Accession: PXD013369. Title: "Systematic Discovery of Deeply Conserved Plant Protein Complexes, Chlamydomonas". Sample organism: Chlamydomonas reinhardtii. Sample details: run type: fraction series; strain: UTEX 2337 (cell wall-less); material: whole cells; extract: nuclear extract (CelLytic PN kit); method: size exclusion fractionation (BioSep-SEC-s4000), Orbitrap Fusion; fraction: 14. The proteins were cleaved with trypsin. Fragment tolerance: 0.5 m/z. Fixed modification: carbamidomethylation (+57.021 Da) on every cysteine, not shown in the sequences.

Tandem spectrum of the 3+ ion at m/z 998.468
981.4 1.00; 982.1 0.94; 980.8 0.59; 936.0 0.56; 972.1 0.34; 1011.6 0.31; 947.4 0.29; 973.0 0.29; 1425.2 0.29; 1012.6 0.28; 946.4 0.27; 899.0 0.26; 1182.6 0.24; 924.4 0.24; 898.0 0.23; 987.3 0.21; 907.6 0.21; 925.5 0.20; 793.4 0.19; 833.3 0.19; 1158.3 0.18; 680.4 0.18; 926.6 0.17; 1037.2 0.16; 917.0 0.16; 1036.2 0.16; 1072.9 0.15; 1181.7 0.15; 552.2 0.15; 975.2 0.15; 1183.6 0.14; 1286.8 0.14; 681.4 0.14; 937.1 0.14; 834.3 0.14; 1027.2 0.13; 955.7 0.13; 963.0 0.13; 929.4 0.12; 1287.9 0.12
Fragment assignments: y4 at 552.2, y5 at 680.4, y6 at 793.4, y7 at 924.4, y8 at 1011.6, y10 at 1181.7, b8 at 833.3, b9 at 946.4, b17-H2O^2 at 898.0
Sequences that fit:
* VVGCSCAVITDYGEETAGLSMLQEYLK | 0.90
Modifications: only the fixed ones; Formula: C128H205N31O45S3; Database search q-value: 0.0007; Source protein: 40S ribosomal protein S12 (CHLRE_04g214503v5, A8J9T0); Protein positions: 112-138; Residues whose order the peaks leave open: V1-V8, T10-A17, G18-L19, E24-K27